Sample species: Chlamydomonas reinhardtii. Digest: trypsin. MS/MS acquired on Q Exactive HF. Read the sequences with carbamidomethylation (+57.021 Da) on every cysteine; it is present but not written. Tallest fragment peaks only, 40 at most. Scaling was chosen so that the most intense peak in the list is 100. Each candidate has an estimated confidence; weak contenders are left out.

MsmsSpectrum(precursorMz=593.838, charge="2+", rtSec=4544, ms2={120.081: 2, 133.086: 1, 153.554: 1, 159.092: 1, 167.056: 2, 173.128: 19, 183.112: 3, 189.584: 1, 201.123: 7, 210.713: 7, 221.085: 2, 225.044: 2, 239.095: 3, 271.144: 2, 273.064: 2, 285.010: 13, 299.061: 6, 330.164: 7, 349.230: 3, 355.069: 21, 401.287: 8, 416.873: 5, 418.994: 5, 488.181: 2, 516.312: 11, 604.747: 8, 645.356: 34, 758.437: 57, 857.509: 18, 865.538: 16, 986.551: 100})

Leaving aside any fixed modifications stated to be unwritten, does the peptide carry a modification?
No.

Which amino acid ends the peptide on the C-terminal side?
Arginine, i.e. R.

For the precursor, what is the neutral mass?
That works out to 1185.661 Da: (m/z − 1.00728) × 2.

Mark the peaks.
401.29 (y3 +LLR), 516.31 (y4 +D), 645.36 (y5 +E), 758.44 (y6 +L), 857.51 (y7 +V), 986.55 (y8 +E), 201.12 (b2 +TV), 330.16 (b3 +E), 183.11 (b2-H2O), 173.13 (a2)

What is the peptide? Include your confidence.
TVEVLEDLLR
Confidence in the match: 99%
Other possibilities: none in contention

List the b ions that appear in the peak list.
b2 and b3.

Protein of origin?
Pyruvate kinase (CHLRE_02g147900v5, A0A2K3E3L1), residues 42 to 51.